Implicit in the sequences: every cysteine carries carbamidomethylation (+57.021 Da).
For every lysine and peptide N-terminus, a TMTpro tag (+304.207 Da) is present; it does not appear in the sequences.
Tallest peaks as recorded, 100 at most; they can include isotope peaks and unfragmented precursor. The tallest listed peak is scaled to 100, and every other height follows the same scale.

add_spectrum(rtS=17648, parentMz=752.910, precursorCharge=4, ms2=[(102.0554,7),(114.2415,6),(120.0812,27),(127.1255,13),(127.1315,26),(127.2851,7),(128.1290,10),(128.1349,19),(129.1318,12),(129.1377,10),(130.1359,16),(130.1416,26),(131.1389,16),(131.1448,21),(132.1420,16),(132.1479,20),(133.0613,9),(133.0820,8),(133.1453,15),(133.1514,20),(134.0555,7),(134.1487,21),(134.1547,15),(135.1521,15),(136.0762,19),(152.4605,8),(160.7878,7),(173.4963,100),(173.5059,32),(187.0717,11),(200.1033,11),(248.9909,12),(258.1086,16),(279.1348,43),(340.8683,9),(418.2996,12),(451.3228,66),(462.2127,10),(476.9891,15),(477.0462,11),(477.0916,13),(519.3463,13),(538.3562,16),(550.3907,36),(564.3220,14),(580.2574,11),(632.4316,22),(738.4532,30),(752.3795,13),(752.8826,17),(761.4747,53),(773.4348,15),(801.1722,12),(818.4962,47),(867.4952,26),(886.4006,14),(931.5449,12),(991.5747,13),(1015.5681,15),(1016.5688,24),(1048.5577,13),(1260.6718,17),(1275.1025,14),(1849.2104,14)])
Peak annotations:
451.3228: y1 +K
550.3907: y2 +V
738.4532: y4 +GM
867.4952: y5 +E
418.2996: b1 +I
519.3463: b2 +T
632.4316: b3 +L
761.4747: b4 +E
818.4962: b5 +G
1260.6718: b9
102.0554: Imm-E
127.1255: reporter
127.1315: reporter
128.1290: reporter
128.1349: reporter
129.1318: reporter
129.1377: reporter
130.1359: reporter
130.1416: reporter
131.1389: reporter
131.1448: reporter
132.1420: reporter
132.1479: reporter
133.1453: reporter
133.1514: reporter
134.1487: reporter
134.1547: reporter
135.1521: reporter
Suggested sequence: ITLEGPTEDVNVAQEQIEGMVK 90%
PTMs: only the fixed ones | Theoretical neutral mass: 3007.6033 Da | Intensity explained: 51% | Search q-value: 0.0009 | Residues the ladder does not order: P6-D9, V10-I17, G19-M20

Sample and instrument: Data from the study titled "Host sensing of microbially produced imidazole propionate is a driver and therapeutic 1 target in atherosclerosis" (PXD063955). Species of origin: Mus musculus. Digested with trypsin. Acquisition: HCD on Orbitrap Fusion.